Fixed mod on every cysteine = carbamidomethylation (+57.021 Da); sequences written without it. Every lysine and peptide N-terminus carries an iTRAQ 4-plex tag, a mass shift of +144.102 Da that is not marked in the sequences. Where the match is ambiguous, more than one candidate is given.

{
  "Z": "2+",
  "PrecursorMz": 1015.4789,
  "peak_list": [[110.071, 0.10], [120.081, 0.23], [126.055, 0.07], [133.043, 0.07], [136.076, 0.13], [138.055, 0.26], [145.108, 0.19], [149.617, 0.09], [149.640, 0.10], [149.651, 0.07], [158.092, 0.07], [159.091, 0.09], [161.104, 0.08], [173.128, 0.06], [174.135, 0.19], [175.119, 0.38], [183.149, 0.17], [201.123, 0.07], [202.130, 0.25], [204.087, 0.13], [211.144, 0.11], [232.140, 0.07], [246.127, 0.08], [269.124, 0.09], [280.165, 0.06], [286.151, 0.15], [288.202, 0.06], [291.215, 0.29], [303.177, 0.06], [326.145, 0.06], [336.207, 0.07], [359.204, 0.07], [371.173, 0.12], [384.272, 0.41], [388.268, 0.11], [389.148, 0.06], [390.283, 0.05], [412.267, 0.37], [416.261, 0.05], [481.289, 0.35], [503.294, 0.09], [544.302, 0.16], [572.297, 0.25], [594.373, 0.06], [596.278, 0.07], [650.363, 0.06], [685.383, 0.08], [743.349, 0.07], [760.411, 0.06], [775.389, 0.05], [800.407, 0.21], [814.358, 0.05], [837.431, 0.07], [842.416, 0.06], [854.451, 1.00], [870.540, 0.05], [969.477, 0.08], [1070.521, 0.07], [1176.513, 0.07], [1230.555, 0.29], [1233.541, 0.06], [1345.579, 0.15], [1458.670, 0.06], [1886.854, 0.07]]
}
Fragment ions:
y1 +R	175.12
y2 +Q	303.18
y3 +L	416.26
y4 +S	503.29
y5 +F	650.36
y7 +GF	854.45
y8 +D	969.48
y9 +T	1070.52
y10 +C	1230.56
y11 +D	1345.58
y12 +I	1458.67
b1 +G	202.13
b3 +PL	412.27
b4 +C	572.30
b5 +I	685.38
b6 +D	800.41
b9 +CTD	1176.51
b10 +G	1233.54
y1-NH3	158.09
y2-NH3	286.15
y7-NH3	837.43
a1	174.14
a3	384.27
a4	544.30
internal-SL-CO	173.13
internal-PL-CO	183.15
internal-SL	201.12
internal-PL	211.14
internal-PLC	371.17
internal-CID	389.15
F immonium	120.08
C(cam) immonium	133.04
cleaved tag	145.11
Plausible peptides:
#1 GPLCIDCTDGFFSLQR: 99%
Calculated monoisotopic mass: 2028.9519 Da
Bond coverage: 14 of 15
Source protein: Protein disulfide isomerase Creld2 (Creld2, Q9CYA0)
Organism: Mus musculus
Order not fixed by the main ion series: P2-L3

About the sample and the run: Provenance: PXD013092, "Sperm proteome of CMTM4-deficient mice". The sample is from Mus musculus. Sample details: material: sperm; itraq mix: Cmtm4 knockout and wild type. Proteolysis: trypsin. MS instrument: Q Exactive.